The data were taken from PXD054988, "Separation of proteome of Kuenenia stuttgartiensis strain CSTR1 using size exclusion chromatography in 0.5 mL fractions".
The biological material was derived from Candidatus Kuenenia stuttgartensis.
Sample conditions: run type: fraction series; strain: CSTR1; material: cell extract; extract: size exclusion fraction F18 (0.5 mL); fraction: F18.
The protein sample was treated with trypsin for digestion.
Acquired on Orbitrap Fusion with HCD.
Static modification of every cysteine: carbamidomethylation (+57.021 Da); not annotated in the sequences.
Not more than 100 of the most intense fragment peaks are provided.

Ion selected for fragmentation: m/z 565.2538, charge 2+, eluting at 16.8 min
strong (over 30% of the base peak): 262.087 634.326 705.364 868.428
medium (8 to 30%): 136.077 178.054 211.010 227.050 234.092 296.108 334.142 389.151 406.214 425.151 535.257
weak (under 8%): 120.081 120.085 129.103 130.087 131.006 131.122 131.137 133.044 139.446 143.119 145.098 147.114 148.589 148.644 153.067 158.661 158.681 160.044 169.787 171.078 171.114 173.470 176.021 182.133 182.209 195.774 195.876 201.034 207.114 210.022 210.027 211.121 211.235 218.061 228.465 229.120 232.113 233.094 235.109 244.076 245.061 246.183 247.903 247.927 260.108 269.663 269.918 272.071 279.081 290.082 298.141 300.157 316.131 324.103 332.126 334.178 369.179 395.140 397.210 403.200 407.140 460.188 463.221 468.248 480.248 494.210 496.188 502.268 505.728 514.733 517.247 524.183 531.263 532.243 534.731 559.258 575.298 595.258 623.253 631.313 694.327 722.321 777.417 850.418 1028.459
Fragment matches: y1-H2O = 129.103, y1-NH3 = 130.087, immonium C(cam) = 133.044, immonium Y = 136.077, int. AV-CO = 143.119, y1 = 147.114, int. AV = 171.114, int. YA-CO = 207.114, int. VE = 229.120, int. CV-CO = 232.113, a2 = 234.092, int. YA = 235.109, b2-H2O = 244.076, y2 = 246.183, int. CV = 260.108, b2 = 262.087, int. EC-H2O = 272.071, int. EC = 290.082, int. CY-CO = 296.108, int. AVE = 300.157, int. CY = 324.103, int. YAV = 334.178, int. VEC = 389.151, int. CYA = 395.140, y3 = 406.214, b3-H2O = 407.140, b3 = 425.151, int. AVEC = 460.188, int. YAVE = 463.221, int. CYAV = 494.210, b4 = 496.188, y8-H2O^2 = 505.728, y8^2 = 514.733, y4-H2O = 517.247, y4 = 535.257, b5 = 595.258, y5 = 634.326, y6 = 705.364, y7-H2O = 850.418, y7 = 868.428, y8 = 1028.459
Proposed peptide: TCYAVECVK (0.99)
Mods: only the fixed ones
Formula: C47H76N12O16S2
Monoisotopic mass: 1128.4944 Da
Precursor error: -1.2 ppm
Share of listed intensity explained: 74%
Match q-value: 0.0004
Protein match: PepSY domain-containing protein (KsCSTR_12210, Q1PY86)
Protein positions: 46-54
Precursor neutral mass: 1128.493 Da
Order not fixed by the main ion series: none